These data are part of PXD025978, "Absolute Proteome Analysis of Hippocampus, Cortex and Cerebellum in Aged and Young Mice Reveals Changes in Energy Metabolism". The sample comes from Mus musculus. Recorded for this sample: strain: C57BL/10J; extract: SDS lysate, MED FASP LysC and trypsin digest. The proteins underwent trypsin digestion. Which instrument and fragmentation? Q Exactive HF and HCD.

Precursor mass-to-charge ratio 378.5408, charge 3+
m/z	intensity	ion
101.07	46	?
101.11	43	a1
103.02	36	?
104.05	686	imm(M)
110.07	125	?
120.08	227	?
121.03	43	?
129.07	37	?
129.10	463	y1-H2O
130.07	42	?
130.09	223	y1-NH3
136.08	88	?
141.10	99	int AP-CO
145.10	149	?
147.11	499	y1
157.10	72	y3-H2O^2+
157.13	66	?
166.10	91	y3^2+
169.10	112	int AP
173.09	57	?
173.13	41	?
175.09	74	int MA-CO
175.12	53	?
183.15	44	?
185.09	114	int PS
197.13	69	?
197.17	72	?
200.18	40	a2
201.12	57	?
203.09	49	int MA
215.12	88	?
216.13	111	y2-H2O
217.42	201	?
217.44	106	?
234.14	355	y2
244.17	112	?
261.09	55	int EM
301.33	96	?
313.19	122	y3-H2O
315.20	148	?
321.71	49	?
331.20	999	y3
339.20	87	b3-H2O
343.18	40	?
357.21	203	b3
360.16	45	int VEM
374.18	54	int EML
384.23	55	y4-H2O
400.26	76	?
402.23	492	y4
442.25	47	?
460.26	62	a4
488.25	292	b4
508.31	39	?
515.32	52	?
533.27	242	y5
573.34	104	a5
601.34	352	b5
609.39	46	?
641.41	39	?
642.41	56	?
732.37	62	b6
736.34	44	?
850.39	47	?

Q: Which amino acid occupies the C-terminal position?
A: K, lysine.

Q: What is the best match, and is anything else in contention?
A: KVEMLMAPSK
Certainty: confident, 99%